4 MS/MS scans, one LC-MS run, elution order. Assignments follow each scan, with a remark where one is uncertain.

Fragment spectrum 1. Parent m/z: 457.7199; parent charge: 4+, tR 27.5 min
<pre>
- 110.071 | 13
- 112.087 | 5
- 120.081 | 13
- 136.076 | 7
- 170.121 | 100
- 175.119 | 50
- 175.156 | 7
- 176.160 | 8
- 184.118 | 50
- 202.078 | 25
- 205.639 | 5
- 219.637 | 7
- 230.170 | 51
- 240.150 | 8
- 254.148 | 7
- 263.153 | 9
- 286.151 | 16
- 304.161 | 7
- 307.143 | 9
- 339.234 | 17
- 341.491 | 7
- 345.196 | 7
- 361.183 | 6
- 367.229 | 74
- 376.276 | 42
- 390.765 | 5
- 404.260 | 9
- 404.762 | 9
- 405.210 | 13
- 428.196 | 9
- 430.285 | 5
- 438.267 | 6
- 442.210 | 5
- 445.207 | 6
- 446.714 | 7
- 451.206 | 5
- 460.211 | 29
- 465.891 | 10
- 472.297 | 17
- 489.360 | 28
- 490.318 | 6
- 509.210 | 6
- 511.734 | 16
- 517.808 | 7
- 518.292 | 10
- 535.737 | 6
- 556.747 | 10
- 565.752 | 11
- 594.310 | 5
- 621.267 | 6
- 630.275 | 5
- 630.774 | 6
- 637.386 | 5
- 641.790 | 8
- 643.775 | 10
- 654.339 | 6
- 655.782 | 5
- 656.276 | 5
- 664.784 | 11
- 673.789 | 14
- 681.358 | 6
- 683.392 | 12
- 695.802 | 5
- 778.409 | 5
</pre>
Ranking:
* [TMT6plex]-HASELNMPYITER + a calcium ion in place of two protons (+37.947 Da) (site open) 90%
Precursor neutral mass: 1826.850 Da
Fragment assignments: 175.12 (y1); 304.16 (y2); 405.21 (y3); 518.29 (y4); 681.36 (y5); 778.41 (y6); 695.80 (y11²⁺); 367.23 (b1); 184.12 (b1²⁺); 438.27 (b2); 219.64 (b2²⁺); 263.15 (b3²⁺); 460.21 (b6²⁺); 286.15 (y2-H2O); 446.71 (y7-NH3²⁺); 643.78 (y10-NH3²⁺); 254.15 (b3-H2O²⁺); 451.21 (b6-H2O²⁺); 339.23 (a1); 110.07 (H immonium); 112.09 (R-NH3 immonium); 136.08 (Y immonium); 230.17 (intact tag)

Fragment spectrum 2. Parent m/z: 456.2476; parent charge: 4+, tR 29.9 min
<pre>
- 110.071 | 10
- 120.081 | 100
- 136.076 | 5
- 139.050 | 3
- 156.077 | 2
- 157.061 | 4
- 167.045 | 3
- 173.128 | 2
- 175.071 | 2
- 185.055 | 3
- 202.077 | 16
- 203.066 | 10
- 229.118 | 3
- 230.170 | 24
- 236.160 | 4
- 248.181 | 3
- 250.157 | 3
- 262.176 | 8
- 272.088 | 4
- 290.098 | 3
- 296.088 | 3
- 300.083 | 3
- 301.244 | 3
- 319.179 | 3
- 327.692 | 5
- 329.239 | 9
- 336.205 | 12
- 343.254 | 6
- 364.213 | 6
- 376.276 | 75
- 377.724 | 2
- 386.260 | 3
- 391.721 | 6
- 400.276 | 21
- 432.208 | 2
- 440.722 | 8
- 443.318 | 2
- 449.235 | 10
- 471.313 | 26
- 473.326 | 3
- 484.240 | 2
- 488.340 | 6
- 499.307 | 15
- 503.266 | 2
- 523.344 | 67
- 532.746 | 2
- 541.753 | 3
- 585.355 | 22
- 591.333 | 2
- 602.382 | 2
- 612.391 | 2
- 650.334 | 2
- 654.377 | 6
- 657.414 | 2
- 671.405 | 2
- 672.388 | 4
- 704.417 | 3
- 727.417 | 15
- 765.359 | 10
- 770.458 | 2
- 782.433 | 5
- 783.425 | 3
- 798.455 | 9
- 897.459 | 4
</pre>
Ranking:
* [TMT6plex]-VAANS[Dehydrated]QDSDSLFK[TMT6plex] 75%
* [TMT6plex]-VAANSQD[Dehydrated]SDSLFK[TMT6plex] 10%
Precursor neutral mass: 1820.961 Da
Fragment assignments, taking the likeliest candidate: 376.28 (y1); 523.34 (y2); 262.18 (y2²⁺); 329.24 (b1); 400.28 (b2); 471.31 (b3); 585.36 (b4); 654.38 (b5); 782.43 (b6); 897.46 (b7); 301.24 (a1); 443.32 (a3); 175.07 (internal DS-CO); 185.06 (internal DS-H2O); 203.07 (internal DS); 272.09 (internal SDS-H2O); 290.10 (internal SDS); 120.08 (F immonium); 230.17 (intact tag)

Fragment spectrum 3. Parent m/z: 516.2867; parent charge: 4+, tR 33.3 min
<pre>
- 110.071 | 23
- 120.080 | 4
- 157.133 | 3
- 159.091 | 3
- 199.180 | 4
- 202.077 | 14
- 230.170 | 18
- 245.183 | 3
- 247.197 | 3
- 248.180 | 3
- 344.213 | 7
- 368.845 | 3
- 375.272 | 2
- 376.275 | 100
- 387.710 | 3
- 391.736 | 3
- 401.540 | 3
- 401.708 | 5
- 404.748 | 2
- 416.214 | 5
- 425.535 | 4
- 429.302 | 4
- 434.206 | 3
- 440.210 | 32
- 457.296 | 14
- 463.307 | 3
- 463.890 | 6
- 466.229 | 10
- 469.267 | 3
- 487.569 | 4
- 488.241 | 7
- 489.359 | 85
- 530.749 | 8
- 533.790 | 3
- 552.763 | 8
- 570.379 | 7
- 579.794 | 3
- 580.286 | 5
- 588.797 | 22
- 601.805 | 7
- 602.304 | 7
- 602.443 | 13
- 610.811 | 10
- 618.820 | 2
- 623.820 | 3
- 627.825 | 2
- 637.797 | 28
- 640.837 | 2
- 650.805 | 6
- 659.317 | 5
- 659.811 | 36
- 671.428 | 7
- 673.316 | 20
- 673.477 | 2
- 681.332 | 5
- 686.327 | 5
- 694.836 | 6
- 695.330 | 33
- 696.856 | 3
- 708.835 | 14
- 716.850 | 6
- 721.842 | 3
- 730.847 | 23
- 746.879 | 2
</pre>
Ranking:
* [TMT6plex]-NILTHEEVDAAIIK[TMT6plex] with a calcium ion in place of two protons (+37.947 Da); the site is not settled 90%
Precursor neutral mass: 2061.118 Da
Fragment assignments: 376.28 (y1); 489.36 (y2); 245.18 (y2²⁺); 602.44 (y3); 673.48 (y4); 627.83 (y9²⁺); 746.88 (y11²⁺); 344.21 (b1); 457.30 (b2); 570.38 (b3); 671.43 (b4); 404.75 (b5²⁺); 469.27 (b6²⁺); 533.79 (b7²⁺); 659.81 (b9²⁺); 695.33 (b10²⁺); 730.85 (b11²⁺); 618.82 (y9-H2O²⁺); 650.81 (b9-H2O²⁺); 686.33 (b10-H2O²⁺); 721.84 (b11-H2O²⁺); 429.30 (a2); 110.07 (H immonium); 230.17 (intact tag)

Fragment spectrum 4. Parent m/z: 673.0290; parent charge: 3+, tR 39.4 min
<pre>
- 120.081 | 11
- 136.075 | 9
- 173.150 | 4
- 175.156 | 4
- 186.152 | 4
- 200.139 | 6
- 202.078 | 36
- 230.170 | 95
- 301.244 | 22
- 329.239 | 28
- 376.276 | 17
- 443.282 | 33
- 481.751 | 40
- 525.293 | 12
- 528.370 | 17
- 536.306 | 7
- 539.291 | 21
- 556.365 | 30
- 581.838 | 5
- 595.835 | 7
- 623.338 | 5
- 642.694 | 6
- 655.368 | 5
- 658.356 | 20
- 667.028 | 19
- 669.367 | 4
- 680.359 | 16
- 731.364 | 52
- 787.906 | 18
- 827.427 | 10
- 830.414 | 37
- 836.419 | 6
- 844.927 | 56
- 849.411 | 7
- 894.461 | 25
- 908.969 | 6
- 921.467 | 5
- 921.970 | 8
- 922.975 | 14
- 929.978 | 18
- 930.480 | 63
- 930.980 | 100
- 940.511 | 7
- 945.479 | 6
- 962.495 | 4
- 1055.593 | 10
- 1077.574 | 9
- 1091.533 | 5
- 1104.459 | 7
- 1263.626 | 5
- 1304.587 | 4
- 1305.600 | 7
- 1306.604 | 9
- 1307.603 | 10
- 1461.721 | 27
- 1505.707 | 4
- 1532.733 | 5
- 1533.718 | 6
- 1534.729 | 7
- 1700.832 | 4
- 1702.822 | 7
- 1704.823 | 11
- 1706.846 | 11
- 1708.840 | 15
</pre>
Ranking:
* [TMT6plex]-VNLPTTAEIFGSC[Carbamidomethyl]K[TMT6plex] and a sodium ion in place of a proton (+21.982 Da), position not fixed by the fragments 90%
Precursor neutral mass: 2016.065 Da
Fragment assignments: 376.28 (y1); 536.31 (y2); 623.34 (y3); 680.36 (y4); 827.43 (y5); 940.51 (y6); 1091.53 (y7); 1263.63 (y9); 1461.72 (y11); 731.36 (y11²⁺); 787.91 (y12²⁺); 844.93 (y13²⁺); 329.24 (b1); 443.28 (b2); 556.37 (b3); 1077.57 (b8); 836.42 (y13-NH3²⁺); 301.24 (a1); 528.37 (a3); 667.03 (precursor-H2O³⁺); 120.08 (F immonium); 230.17 (intact tag)

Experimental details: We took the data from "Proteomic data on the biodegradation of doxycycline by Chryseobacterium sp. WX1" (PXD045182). The biological source of the sample is Chryseobacterium sp. P567. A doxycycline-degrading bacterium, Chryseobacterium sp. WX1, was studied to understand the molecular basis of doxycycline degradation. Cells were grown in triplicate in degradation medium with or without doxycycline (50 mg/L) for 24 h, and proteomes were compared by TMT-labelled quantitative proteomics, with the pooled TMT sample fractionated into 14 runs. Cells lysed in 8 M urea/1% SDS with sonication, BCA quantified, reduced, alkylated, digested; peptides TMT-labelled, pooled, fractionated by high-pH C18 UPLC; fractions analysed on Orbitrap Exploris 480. The sample: strain: WX1; material: cells; time: 24 h; medium: doxycycline degradation medium. Cleaved with trypsin. Note that the data were acquired on Orbitrap Exploris 480 with HCD fragmentation.